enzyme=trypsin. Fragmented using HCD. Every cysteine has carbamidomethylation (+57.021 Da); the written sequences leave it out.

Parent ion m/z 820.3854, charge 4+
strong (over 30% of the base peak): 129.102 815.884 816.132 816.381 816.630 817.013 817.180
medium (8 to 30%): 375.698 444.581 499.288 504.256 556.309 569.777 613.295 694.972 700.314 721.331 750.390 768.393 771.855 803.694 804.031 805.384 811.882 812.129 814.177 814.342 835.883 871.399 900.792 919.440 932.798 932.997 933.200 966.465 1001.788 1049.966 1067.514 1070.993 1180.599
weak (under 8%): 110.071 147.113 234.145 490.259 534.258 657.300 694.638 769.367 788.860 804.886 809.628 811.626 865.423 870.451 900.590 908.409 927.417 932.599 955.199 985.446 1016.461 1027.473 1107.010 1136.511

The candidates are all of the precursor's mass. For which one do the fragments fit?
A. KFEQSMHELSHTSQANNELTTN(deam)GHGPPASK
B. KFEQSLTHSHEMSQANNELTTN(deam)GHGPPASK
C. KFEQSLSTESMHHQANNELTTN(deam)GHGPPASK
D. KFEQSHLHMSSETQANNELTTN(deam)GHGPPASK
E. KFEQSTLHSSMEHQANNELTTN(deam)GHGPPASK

D, KFEQSHLHMSSETQANNELTTN(deam)GHGPPASK. b and y ions that find a matching peak: 24 for A, 24 for B, 24 for C, 33 for D and 24 for E.

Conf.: near certain
Peaks accounted for: 110.07 is imm H | 129.10 is y1-H2O | 147.11 is y1 | 234.15 is y2 | 375.70 is y8(2+) | 499.29 is y5 | 504.26 is b8(2+) | 534.26 is y11(2+) | 556.31 is y6 | 569.78 is b9(2+) | 613.30 is b10(2+) | 657.30 is b17(3+) | 700.31 is b18(3+) | 721.33 is b12(2+) | 750.39 is y8 | 769.37 is y15(2+) | 771.86 is b13(2+) | 803.69 is y23(3+) | 804.03 is y23(3+) 13C | 804.89 is y16(2+) | 805.38 is y16(2+) 13C | 815.88 is prec-H2O(4+) | 816.13 is prec-NH3(4+) | 816.38 is prec-NH3(4+) 13C | 816.63 is prec-NH3(4+) 13C2 | 835.88 is b14(2+) | 865.42 is y9 | 870.45 is b7 | 871.40 is b15(2+) | 908.41 is b24(3+) | 919.44 is y18(2+) | 927.42 is b25(3+) | 966.47 is y10 | 985.45 is b17(2+) | 1001.79 is y28(3+) | 1027.47 is y20(2+) | 1049.97 is b18(2+) | 1067.51 is y11 | 1070.99 is y21(2+) | 1136.51 is y22(2+) | 1180.60 is y12